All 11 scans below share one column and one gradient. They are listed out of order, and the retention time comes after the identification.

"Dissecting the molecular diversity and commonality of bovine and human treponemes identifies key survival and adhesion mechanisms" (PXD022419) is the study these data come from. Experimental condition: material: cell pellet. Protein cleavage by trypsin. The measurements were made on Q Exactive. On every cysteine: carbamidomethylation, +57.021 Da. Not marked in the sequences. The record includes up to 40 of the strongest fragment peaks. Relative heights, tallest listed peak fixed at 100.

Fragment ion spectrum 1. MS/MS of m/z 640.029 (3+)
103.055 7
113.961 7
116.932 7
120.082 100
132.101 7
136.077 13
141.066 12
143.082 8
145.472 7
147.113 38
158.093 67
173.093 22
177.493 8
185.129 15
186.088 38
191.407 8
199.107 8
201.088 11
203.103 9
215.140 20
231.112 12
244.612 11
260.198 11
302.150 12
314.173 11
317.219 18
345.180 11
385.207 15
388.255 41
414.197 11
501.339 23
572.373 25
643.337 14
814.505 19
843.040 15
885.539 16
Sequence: NASGVTLAFTAAELALAGIK (99%)
Peak annotations: {"imm. F": 120.08, "a(2)": 158.09, "y(4)": 388.26, "b(2)": 186.09, "y(1)": 147.11, "y(6)": 572.37, "y(5)": 501.34, "int TA": 173.09, "int TL": 215.14, "y(8)": 814.51, "y(3)": 317.22, "y(9)": 885.54, "int AAEL": 385.21, "int LA": 185.13, "b(7)": 643.34, "int AEL": 314.17, "int SGVT": 345.18, "y(2)": 260.20, "int AE": 201.09, "int AA": 143.08}
RT: 89.4 min

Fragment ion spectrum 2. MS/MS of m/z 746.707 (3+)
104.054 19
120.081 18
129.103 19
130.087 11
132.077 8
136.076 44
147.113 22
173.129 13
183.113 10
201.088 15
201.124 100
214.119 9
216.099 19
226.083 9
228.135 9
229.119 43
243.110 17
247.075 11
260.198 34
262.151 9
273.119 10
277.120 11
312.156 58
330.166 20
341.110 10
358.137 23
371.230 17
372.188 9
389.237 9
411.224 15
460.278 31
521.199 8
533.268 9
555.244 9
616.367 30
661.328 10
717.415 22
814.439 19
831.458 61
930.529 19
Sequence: DLTVNQDYMDLVNTGVAELK (99%)
Peak annotations: {"a(2)": 201.12, "y(8)": 831.46, "b(3)-H2O": 312.16, "imm. Y": 136.08, "b(2)": 229.12, "y(2)": 260.20, "y(4)": 460.28, "y(6)": 616.37, "int NQD": 358.14, "y(7)": 717.42, "y(1)": 147.11, "b(3)": 330.17, "y(9)": 930.53, "y(1)-H2O": 129.10, "int NT": 216.10, "imm. M": 104.05, "y(8)-NH3": 814.44, "y(3)-H2O": 371.23, "int NQ": 243.11, "b(4)-H2O": 411.22, "int AE": 201.09, "int MD": 247.08, "y(1)-NH3": 130.09, "int NTG": 273.12, "y(3)": 389.24, "int GVA": 228.14, "int VNTG": 372.19, "int VN": 214.12, "int NQDY": 521.20}
RT: 76.4 min

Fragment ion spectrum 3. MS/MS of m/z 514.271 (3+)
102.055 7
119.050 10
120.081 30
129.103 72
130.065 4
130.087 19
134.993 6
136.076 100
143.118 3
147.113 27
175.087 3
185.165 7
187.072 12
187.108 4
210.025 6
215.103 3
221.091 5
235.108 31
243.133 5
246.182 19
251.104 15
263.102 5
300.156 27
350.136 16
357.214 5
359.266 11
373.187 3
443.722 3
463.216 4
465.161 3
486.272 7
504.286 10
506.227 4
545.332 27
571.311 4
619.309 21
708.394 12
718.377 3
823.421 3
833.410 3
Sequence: DFKLDVDYGELVK (99%)
Peak annotations: {"imm. Y": 136.08, "y(1)-H2O": 129.10, "a(2)": 235.11, "imm. F": 120.08, "y(5)": 545.33, "int GEL": 300.16, "y(1)": 147.11, "b(5)": 619.31, "y(2)": 246.18, "y(1)-NH3": 130.09, "int YGE": 350.14, "y(6)": 708.39, "int GE": 187.07, "y(3)": 359.27, "b(4)": 504.29, "b(4)-H2O": 486.27, "imm. E": 102.06, "int KLD": 357.21, "int YG": 221.09, "int EL": 243.13, "b(2)": 263.10, "int YGEL": 463.22, "int DV-CO": 187.11, "b(7)": 833.41, "int DYGE": 465.16, "y(7)": 823.42, "b(6)": 718.38, "b(3)-H2O": 373.19, "int DV": 215.10}
RT: 60.4 min

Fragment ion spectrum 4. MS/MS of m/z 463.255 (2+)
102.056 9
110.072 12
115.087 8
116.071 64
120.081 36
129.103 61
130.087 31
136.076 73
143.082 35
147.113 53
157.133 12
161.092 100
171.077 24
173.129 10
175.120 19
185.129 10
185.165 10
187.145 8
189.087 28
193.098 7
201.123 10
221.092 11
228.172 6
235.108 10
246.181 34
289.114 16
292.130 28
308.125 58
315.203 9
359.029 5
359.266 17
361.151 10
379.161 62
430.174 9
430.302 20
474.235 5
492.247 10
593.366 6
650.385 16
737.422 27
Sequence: TSSGYAIVK (99%)
Peak annotations: {"a(2)": 161.09, "imm. Y": 136.08, "int SGYA": 379.16, "y(1)-H2O": 129.10, "int SGY": 308.13, "y(1)": 147.11, "y(2)": 246.18, "y(1)-NH3": 130.09, "b(2)": 189.09, "int GYA": 292.13, "y(7)": 737.42, "b(2)-H2O": 171.08, "y(4)": 430.30, "y(3)": 359.27, "y(6)": 650.39, "int AI-CO": 157.13, "int GY": 221.09, "int AI": 185.13, "int YA": 235.11, "int GY-CO": 193.10, "y(2)-H2O": 228.17, "y(5)": 593.37}
RT: 26.8 min

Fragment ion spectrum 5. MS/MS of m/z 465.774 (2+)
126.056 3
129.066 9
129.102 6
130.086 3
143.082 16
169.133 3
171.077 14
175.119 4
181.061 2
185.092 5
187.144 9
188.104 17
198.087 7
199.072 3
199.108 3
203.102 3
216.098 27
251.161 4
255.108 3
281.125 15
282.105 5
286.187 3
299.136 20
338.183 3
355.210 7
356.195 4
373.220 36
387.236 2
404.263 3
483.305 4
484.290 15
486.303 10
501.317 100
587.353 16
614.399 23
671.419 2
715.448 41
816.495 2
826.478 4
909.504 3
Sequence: NTTIPTRK (99%)
Peak annotations: {"y(4)": 501.32, "y(6)": 715.45, "b(2)": 216.10, "y(5)": 614.40, "b(3)-H2O": 299.14, "a(2)": 188.10, "y(4)-NH3": 484.29, "b(2)-H2O": 198.09, "int PTR": 355.21, "y(1)-H2O": 129.10, "int TT-H2O": 185.09, "y(4)^2": 251.16, "y(4)-H2O": 483.31, "b(2)-NH3": 199.07, "y(2)-NH3": 286.19, "y(1)-NH3": 130.09, "y(3)": 404.26, "int PT": 199.11, "int TT": 203.10, "y(7)": 816.50, "y(3)-NH3": 387.24}
RT: 15.4 min

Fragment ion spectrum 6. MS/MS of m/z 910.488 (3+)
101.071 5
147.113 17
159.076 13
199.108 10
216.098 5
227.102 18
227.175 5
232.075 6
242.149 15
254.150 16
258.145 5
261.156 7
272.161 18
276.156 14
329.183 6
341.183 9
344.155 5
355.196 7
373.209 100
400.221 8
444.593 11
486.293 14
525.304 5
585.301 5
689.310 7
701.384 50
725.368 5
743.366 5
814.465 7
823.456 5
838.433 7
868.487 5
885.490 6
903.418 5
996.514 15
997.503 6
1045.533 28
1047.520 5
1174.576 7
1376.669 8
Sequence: SALQNAASIASLLLTTECAITNLPEK (99%)
Peak annotations: {"y(3)": 373.21, "y(6)": 701.38, "y(9)": 1045.53, "b(3)": 272.16, "int PE": 227.10, "y(1)": 147.11, "b(3)-H2O": 254.15, "int LQ": 242.15, "b(11)-H2O": 996.51, "y(4)": 486.29, "y(2)": 276.16, "b(2)": 159.08, "int PE-CO": 199.11, "b(4)": 400.22, "y(12)": 1376.67, "y(10)": 1174.58, "y(3)-H2O": 355.20, "y(7)": 814.47, "b(9)-H2O": 838.43, "int ITN": 329.18, "b(11)-NH3": 997.50, "int CA": 232.08, "y(2)-H2O": 258.15, "y(8)-NH3": 868.49, "imm. Q": 101.07, "int NAAS": 344.16, "b(8)": 743.37, "int TN": 216.10, "b(6)": 585.30, "b(8)-H2O": 725.37, "int LL": 227.18}
RT: 96.9 min

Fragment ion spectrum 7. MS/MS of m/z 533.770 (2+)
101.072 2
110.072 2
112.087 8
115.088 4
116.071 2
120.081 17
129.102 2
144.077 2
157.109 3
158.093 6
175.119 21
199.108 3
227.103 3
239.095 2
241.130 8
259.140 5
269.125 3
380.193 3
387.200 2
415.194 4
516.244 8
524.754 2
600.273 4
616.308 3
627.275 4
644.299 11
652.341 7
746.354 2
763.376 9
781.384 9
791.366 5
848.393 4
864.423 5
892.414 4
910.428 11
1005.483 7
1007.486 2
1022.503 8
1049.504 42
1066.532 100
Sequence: REETQFTR (99%)
Peak annotations: {"precursor": 1066.53, "y(1)": 175.12, "imm. F": 120.08, "y(7)": 910.43, "b(5)": 644.30, "y(6)": 781.38, "y(6)-H2O": 763.38, "b(4)": 516.24, "imm. R-NH3": 112.09, "y(5)": 652.34, "y(1)-NH3": 158.09, "a(7)": 864.42, "y(2)-NH3": 259.14, "b(6)": 791.37, "b(3)": 415.19, "b(7)": 892.41, "b(5)-NH3": 627.28, "y(1)-H2O": 157.11, "b(2)-NH3": 269.13, "a(5)": 616.31, "a(3)": 387.20, "imm. Q": 101.07}
RT: 17.4 min

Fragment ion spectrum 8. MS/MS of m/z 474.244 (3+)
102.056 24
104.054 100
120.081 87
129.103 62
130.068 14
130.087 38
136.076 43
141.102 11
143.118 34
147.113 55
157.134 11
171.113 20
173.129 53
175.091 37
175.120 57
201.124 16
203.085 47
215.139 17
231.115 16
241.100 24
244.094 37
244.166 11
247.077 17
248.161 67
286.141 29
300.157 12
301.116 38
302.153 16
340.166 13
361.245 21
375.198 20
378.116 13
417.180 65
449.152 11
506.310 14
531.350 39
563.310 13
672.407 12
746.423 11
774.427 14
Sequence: MAVDMVNEGLITK (99%)
Peak annotations: {"imm. M": 104.05, "y(2)": 248.16, "b(4)": 417.18, "y(1)-H2O": 129.10, "y(1)": 147.11, "b(2)": 203.09, "y(5)": 531.35, "y(1)-NH3": 130.09, "int NEG": 301.12, "a(2)": 175.09, "int NE": 244.09, "int AV-CO": 143.12, "int AVD": 286.14, "imm. E": 102.06, "y(3)": 361.25, "int AV": 171.11, "int DM": 247.08, "int IT": 215.14, "b(3)": 302.15, "int MV": 231.12, "int EGL": 300.16}
RT: 51.9 min

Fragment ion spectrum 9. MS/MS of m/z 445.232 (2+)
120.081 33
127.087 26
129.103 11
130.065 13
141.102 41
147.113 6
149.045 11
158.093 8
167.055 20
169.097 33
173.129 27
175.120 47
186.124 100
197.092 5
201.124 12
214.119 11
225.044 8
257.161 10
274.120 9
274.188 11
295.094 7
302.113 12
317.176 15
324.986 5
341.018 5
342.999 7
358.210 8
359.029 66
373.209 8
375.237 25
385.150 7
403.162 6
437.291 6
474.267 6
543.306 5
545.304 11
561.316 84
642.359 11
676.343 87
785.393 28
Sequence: NVDWTVR (99%)
Peak annotations: {"a(2)": 186.12, "y(5)": 676.34, "y(4)": 561.32, "y(1)": 175.12, "int TV-CO": 173.13, "y(3)": 375.24, "int TV": 201.12, "int DW": 302.11, "y(2)": 274.19, "b(2)": 214.12, "y(2)-NH3": 257.16, "int DW-CO": 274.12, "y(3)-NH3": 358.21, "y(1)-NH3": 158.09, "int DWT-H2O": 385.15, "int DWT": 403.16, "y(4)-H2O": 543.31, "b(2)-NH3": 197.09}
RT: 37.0 min

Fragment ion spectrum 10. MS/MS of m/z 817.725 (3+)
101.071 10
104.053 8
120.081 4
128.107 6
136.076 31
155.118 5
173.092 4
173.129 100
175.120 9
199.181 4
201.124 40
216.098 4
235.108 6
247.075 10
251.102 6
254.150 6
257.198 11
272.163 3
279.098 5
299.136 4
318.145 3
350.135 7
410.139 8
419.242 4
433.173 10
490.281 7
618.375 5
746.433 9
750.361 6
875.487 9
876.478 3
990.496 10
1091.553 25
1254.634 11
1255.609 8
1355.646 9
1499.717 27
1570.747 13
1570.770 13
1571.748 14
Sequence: TVMDYATVAGSTYTDEQKALMR (99%)
Peak annotations: {"a(2)": 173.13, "b(2)": 201.12, "imm. Y": 136.08, "y(13)": 1499.72, "y(9)": 1091.55, "y(14) M+1": 1571.75, "y(14)": 1570.75, "y(10)": 1254.63, "int MD": 247.08, "y(8)": 990.50, "imm. Q": 101.07, "y(11)": 1355.65, "y(1)": 175.12, "y(6)": 746.43, "y(7)": 875.49, "imm. M": 104.05, "int MDY": 410.14, "int DYA": 350.14, "y(4)": 490.28, "int DY-CO": 251.10, "y(13)^2": 750.36, "int ATV-H2O": 254.15, "int YA": 235.11, "int DY": 279.10, "y(5)": 618.38, "y(3)": 419.24, "int AGS": 216.10, "int AT": 173.09, "int ATV": 272.16}
RT: 56.7 min

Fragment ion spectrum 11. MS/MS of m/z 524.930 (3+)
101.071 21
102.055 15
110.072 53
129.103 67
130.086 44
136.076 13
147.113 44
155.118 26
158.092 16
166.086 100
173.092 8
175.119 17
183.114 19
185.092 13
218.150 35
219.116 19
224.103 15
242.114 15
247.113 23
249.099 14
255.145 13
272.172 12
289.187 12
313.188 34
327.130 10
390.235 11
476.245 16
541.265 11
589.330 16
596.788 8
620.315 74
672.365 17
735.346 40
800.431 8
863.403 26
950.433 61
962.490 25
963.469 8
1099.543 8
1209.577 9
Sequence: VM(+15.99)VQHTEVNETAAK (99%)
Peak annotations: {"y(1)-H2O": 129.10, "imm. H": 110.07, "y(1)": 147.11, "y(1)-NH3": 130.09, "y(2)": 218.15, "y(9)": 962.49, "b(2)": 247.11, "imm. Q": 101.07, "a(2)": 219.12, "b(2)-CH4SO": 183.11, "imm. E": 102.06, "y(3)": 289.19, "y(10)-H2O^2": 541.27, "y(4)": 390.24, "y(11)-H2O": 1209.58, "y(10)": 1099.54}
RT: 20.2 min